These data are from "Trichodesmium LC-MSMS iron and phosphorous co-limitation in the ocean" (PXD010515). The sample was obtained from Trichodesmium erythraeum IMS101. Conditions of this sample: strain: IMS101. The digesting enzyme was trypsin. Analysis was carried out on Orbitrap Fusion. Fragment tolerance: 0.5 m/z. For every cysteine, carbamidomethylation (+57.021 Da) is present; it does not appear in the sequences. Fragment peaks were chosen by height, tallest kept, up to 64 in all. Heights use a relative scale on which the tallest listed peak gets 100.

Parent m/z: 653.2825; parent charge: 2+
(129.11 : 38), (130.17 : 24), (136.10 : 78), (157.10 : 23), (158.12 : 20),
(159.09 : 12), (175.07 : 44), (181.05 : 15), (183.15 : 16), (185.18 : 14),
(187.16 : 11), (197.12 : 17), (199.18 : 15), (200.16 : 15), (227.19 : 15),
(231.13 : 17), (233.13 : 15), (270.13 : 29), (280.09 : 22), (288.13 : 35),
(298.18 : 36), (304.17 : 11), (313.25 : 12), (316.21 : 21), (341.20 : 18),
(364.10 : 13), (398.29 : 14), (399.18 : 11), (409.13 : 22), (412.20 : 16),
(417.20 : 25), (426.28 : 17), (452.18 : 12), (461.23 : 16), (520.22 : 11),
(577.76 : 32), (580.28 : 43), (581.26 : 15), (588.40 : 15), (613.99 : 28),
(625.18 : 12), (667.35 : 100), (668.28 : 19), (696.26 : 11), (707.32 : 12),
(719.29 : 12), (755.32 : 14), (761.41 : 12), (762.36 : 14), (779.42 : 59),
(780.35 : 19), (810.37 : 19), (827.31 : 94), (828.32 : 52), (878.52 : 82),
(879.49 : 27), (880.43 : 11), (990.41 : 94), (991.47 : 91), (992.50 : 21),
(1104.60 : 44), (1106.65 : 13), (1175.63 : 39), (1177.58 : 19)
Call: EWYCSYLER
Confidence: high, 99%
Modifications: only the fixed ones | Formula: C59H80N14O18S | Precursor mass error: +0.7 ppm | Cleavages seen: 7 of 8 | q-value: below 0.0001 | Protein match: Chromosome segregation ATPase-like protein (Tery_1496, Q115P1) | Protein's organism: Trichodesmium erythraeum
Peak assignments:
(129.11 : 38) "?", (130.17 : 24) "?", (136.10 : 78) "imm(Y)", (157.10 : 23) "y_1-H2O", (158.12 : 20) "?",
(159.09 : 12) "imm(W)", (175.07 : 44) "y_1", (181.05 : 15) "?", (183.15 : 16) "?", (185.18 : 14) "?",
(187.16 : 11) "?", (197.12 : 17) "?", (199.18 : 15) "?", (200.16 : 15) "?", (227.19 : 15) "?",
(231.13 : 17) "?", (233.13 : 15) "?", (270.13 : 29) "?", (280.09 : 22) "?", (288.13 : 35) "a_2",
(298.18 : 36) "b_2-H2O", (304.17 : 11) "y_2", (313.25 : 12) "?", (316.21 : 21) "b_2", (341.20 : 18) "?",
(364.10 : 13) "?", (398.29 : 14) "?", (399.18 : 11) "?", (409.13 : 22) "?", (412.20 : 16) "?",
(417.20 : 25) "y_3", (426.28 : 17) "?", (452.18 : 12) "?", (461.23 : 16) "b_3-H2O", (520.22 : 11) "?",
(577.76 : 32) "?", (580.28 : 43) "y_4", (581.26 : 15) "y_4+i", (588.40 : 15) "?", (613.99 : 28) "?",
(625.18 : 12) "?", (667.35 : 100) "y_5", (668.28 : 19) "y_5+i", (696.26 : 11) "?", (707.32 : 12) "?",
(719.29 : 12) "?", (755.32 : 14) "?", (761.41 : 12) "?", (762.36 : 14) "?", (779.42 : 59) "?",
(780.35 : 19) "?", (810.37 : 19) "?", (827.31 : 94) "y_6", (828.32 : 52) "y_6+i", (878.52 : 82) "?",
(879.49 : 27) "?", (880.43 : 11) "?", (990.41 : 94) "y_7", (991.47 : 91) "?", (992.50 : 21) "?",
(1104.60 : 44) "?", (1106.65 : 13) "?", (1175.63 : 39) "?", (1177.58 : 19) "?"